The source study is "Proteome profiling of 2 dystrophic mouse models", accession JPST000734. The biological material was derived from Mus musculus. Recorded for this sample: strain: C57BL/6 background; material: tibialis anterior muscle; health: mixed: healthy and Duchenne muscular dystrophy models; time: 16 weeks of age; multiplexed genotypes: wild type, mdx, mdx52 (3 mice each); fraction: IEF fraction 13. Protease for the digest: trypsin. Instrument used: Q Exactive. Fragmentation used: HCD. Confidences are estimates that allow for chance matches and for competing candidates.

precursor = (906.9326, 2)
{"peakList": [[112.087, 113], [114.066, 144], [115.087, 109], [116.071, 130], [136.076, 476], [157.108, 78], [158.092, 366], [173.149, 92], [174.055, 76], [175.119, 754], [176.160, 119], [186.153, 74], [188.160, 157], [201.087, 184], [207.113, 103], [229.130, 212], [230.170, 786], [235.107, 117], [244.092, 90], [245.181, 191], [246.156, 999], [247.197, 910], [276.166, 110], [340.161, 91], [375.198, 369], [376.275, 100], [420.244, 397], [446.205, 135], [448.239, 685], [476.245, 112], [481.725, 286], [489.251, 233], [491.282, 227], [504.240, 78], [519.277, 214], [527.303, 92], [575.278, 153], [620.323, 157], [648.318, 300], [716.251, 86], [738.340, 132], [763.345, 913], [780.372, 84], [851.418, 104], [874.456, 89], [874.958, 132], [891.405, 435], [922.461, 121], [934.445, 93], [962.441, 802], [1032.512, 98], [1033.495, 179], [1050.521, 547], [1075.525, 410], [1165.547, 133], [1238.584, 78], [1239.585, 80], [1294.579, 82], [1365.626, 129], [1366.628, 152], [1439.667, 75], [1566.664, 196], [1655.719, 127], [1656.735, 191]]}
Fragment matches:
- 112.087: imm R-NH3
- 136.076: imm Y
- 157.108: y1-H2O
- 158.092: y1-NH3
- 175.119: y1
- 201.087: internal-AE
- 207.113: internal-YA-CO
- 229.130: y2-NH3
- 230.170: intact tag
- 235.107: internal-YA
- 244.092: internal-DQ
- 246.156: y2
- 375.198: y3
- 420.244: a1
- 448.239: b1
- 491.282: a2
- 504.240: y4
- 519.277: b2
- 575.278: y5
- 620.323: a3
- 648.318: b3
- 738.340: y6
- 763.345: b4
- 851.418: y7
- 891.405: b5
- 922.461: y8
- 934.445: a6
- 962.441: b6
- 1032.512: y9-H2O
- 1033.495: y9-NH3
- 1050.521: y9
- 1075.525: b7
- 1165.547: y10
- 1238.584: b8
- 1239.585: b8 13C
- 1294.579: y11
- 1365.626: y12
- 1366.628: y12 13C
Putative peptide: (+229.16)-W(+31.99)AEDQALYAEEAR, 0.90
Formula: C76[13C]4H118N19[15N]O28; Monoisotopic mass: 1811.8529 Da; Precursor mass error: -1.2 ppm; Backbone bonds with an ion: 12 of 12; From protein: Synemin (Synm, Q70IV5); Species: Mus musculus